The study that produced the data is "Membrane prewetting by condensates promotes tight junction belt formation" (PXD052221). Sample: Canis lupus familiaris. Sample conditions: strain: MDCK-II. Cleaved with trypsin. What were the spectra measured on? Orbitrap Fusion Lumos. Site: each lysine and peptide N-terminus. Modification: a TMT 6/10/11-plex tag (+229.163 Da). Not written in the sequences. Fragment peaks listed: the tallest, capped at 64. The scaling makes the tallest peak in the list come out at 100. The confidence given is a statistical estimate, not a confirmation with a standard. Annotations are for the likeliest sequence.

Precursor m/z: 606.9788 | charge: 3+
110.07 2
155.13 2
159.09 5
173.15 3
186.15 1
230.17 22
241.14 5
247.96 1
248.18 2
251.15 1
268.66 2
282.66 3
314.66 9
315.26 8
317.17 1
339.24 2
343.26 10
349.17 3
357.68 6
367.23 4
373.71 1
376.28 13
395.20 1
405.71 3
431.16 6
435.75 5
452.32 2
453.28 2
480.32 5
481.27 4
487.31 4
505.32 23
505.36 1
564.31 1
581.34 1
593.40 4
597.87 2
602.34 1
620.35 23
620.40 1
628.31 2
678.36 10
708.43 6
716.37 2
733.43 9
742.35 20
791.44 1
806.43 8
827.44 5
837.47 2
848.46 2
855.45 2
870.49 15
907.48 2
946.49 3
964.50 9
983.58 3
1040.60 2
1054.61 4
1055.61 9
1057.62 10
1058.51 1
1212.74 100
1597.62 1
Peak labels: 110.07 (H immonium) | 159.09 (W immonium) | 230.17 (whole tag) | 241.14 (b2 2+) | 314.66 (b3 2+) | 339.24 (a1) | 367.23 (b1) | 376.28 (y1) | 395.20 (y4-NH3 2+) | 431.16 (int. WDE) | 453.28 (a2) | 481.27 (b2) | 487.31 (y2-H2O) | 505.32 (y2) | 564.31 (b3-CH4SO) | 602.34 (y3-H2O) | 620.35 (y3) | 628.31 (b3) | 678.36 (b4-CH4SO) | 742.35 (b4) | 791.44 (b5-CH4SO) | 806.43 (y4) | 848.46 (b6-CH4SO) | 907.48 (y5) | 946.49 (y6-H2O) | 964.50 (y6)
Peptide call: HNM[Oxidation]NIGTWDEK 99%
Mods: oxidation on M3; Molecular formula: C73[13C]8H125N19[15N]2O24S; Calculated monoisotopic mass: 1817.9136 Da; Precursor mass error: +0.5 ppm; Intensity explained: 43%; Backbone bonds with an ion: 10 of 10; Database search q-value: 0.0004; Measured neutral mass: 1817.915 Da